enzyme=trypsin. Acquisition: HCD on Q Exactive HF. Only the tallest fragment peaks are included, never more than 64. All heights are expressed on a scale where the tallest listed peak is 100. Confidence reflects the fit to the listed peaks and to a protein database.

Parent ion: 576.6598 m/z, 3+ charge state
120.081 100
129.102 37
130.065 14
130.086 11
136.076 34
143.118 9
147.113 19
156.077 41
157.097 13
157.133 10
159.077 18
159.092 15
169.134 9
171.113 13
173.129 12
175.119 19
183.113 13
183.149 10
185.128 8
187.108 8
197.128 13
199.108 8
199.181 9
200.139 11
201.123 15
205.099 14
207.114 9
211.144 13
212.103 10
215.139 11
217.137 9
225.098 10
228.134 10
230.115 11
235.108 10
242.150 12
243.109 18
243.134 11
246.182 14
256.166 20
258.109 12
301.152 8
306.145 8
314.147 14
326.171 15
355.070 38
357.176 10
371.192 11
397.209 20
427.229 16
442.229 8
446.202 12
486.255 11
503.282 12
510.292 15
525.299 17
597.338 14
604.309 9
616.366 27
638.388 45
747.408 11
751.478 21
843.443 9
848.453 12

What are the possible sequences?
1) KPLDALLETMIQEVK 99%

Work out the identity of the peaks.
- y1-H2O, 129.10
- y1-NH3, 130.09
- y1, 147.11
- y2, 246.18
- y4-NH3, 486.26
- y4, 503.28
- b5, 525.30
- y5, 616.37
- b6, 638.39
- y6, 747.41
- b7, 751.48
- y7, 848.45

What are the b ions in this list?
b5, b6 and b7.

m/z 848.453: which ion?
The identity of the m/z 848.453 peak is y7: the last 7 residues (TMIQEVK), charge 1+.

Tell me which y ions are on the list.
y1, y2, y4, y5, y6 and y7.

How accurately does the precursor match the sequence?
From the calculated m/z, 576.6586, an error of +2.1 ppm follows.